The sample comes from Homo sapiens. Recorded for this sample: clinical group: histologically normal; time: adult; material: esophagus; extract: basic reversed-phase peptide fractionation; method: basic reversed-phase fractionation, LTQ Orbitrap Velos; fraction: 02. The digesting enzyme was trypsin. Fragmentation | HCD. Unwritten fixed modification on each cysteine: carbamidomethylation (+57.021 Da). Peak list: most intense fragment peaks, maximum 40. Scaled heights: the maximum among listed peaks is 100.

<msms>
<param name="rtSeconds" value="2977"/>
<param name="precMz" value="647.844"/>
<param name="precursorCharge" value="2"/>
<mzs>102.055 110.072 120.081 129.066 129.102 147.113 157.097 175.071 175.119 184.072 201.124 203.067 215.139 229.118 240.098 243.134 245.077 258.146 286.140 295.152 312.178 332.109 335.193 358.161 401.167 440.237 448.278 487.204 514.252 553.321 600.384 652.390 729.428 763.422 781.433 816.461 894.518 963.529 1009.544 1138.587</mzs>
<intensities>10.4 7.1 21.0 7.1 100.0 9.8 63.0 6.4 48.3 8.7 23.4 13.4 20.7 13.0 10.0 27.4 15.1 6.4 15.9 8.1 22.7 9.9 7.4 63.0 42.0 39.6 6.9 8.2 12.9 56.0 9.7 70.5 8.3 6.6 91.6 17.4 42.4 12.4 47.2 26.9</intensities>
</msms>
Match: [+43.0058]-LEDLEVIQHR
Estimated probability: 99%
PTMs: carbamylation on the N-terminus
Elemental formula: C55H91N17O19
Monoisotopic mass: 1293.6677 Da
Share of listed intensity explained: 86%
Measured neutral mass: 1293.673 Da
Order not fixed by the main ion series: none
Interpreted peaks:
102.06	imm E
110.07	imm H
129.10	a1+
157.10	b1+
175.12	y1+
201.12	int(DL-CO)
215.14	int(LE-CO)
229.12	int(DL)
243.13	int(LE)
245.08	int(ED)
258.15	a2+
286.14	b2+
295.15	y2-NH3+
312.18	y2+
358.16	int(EDL)
401.17	b3+
440.24	y3+
487.20	int(EDLE)
514.25	b4+
553.32	y4+
652.39	y5+
763.42	y6-H2O+
781.43	y6+
894.52	y7+
1009.54	y8+
1138.59	y9+